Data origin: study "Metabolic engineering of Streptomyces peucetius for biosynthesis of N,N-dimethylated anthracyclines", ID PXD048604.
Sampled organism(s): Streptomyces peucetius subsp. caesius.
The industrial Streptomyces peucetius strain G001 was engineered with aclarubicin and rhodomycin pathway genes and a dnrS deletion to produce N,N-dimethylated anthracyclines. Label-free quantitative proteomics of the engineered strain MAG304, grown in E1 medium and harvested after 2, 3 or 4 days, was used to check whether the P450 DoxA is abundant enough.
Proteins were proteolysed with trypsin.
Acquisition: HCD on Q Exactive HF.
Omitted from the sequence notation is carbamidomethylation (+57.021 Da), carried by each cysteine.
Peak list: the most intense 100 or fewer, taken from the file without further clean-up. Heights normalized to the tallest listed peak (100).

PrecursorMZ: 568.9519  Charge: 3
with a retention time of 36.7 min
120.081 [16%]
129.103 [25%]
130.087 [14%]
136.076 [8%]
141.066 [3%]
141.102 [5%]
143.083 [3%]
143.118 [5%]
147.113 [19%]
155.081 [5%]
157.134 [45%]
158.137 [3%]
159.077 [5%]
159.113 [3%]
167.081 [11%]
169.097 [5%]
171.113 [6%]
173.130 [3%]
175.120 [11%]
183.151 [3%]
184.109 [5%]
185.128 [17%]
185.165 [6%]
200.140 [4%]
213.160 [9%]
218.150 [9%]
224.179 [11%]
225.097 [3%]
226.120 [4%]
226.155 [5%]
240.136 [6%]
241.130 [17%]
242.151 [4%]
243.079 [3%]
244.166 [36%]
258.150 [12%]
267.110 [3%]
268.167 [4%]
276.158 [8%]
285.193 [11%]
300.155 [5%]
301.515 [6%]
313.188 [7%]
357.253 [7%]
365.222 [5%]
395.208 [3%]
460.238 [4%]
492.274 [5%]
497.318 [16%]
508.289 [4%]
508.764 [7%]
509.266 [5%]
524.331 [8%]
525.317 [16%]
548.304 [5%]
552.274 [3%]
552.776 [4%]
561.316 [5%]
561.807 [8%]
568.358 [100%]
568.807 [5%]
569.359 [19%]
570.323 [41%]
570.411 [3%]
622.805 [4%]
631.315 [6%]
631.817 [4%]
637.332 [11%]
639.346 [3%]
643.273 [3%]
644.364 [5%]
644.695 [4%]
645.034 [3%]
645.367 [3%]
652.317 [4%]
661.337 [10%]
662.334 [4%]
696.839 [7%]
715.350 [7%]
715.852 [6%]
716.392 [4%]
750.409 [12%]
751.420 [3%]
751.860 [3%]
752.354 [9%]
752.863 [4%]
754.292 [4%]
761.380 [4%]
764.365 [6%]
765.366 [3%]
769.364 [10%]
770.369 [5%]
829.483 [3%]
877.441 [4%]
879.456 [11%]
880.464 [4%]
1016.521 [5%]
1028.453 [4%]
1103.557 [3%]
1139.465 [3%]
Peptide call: ALQMGTSHELGTNFAK (near certain)
Chemical formula: C73H117N21O24S | Calculated monoisotopic mass: 1703.8301 Da | Cleavages seen: 12 of 15 | Stretches of unproven order: A1-L2, G5-T6, G11-T12
Fragment annotation:
- immonium F, 120.08
- y1-H2O, 129.10
- y1-NH3, 130.09
- y1, 147.11
- a2, 157.13
- a2 13C, 158.14
- b2, 185.13
- y2-H2O, 200.14
- y2, 218.15
- y4(2+), 240.14
- a3, 285.19
- internal ELG, 300.16
- b3, 313.19
- y3, 365.22
- y9(2+), 508.76
- y9(2+) 13C, 509.27
- y10(2+), 552.27
- y10(2+) 13C, 552.78
- y12-NH3(2+), 622.81
- y12(2+), 631.32
- y12(2+) 13C, 631.82
- y6, 637.33
- y13(2+), 696.84
- y7, 750.41
- y14-H2O(2+), 751.86
- y14-NH3(2+), 752.35
- y8, 879.46
- y8 13C, 880.46
- y9, 1016.52
- y10, 1103.56